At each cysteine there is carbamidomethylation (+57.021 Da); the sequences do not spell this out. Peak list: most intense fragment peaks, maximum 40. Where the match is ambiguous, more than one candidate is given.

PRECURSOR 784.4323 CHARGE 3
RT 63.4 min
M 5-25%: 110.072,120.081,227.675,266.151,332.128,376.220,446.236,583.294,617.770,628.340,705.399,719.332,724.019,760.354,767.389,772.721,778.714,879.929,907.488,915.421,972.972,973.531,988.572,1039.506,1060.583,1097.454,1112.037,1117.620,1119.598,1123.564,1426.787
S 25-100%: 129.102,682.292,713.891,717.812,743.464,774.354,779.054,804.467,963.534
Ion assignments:
713.891	y14++
743.464	y7
129.102	y1-H2O
1426.787	y14
1060.583	y10
907.488	b8-H2O
266.151	int PPA
Ranking:
1. NSQPIK[Carbamyl]TLPPATSTEPSVILSK | possible, 40%
2. something else | possible, 60%
Precursor neutral mass: 2350.275 Da

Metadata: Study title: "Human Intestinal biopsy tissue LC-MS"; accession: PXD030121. Sample from Homo sapiens. Sample conditions: material: colon biopsy tissue; clinical group: severe ulcerative colitis; treatment: none (no infliximab history). Protease used: trypsin. Fragmentation by HCD; spectra measured on Orbitrap Exploris 480.